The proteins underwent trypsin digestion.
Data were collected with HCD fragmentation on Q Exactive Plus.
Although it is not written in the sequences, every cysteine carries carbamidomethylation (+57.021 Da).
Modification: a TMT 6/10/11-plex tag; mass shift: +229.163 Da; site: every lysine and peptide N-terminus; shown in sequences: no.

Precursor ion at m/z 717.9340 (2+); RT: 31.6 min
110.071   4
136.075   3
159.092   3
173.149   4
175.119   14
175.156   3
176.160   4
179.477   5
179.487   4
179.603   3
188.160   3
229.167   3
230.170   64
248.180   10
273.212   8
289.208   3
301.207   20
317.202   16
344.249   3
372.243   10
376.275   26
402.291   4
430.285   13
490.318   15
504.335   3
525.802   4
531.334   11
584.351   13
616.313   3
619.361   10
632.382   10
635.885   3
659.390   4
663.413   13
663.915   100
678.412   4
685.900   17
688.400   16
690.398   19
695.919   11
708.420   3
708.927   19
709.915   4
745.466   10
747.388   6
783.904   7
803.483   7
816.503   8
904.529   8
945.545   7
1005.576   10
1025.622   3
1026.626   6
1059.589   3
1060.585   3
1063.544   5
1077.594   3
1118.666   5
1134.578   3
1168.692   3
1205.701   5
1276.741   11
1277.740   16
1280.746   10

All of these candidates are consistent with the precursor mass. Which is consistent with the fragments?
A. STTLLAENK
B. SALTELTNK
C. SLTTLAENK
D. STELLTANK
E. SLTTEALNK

SLTTLAENK, candidate C.

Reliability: near certain
Identified fragments: y1 at 376.275; y2 at 490.318; y3 at 619.361; y4 at 690.398; y5 at 803.483; y6 at 904.529; y7 at 1005.576; y8 at 1118.666; b1 at 317.202; b2 at 430.285; b3 at 531.334; b4 at 632.382; b5 at 745.466; b6 at 816.503; b7 at 945.545; b8 at 1059.589; a1 at 289.208; a2 at 402.291; parent-H2O(2+) at 708.927; cleaved tag at 230.170; b8 M+1 at 1060.585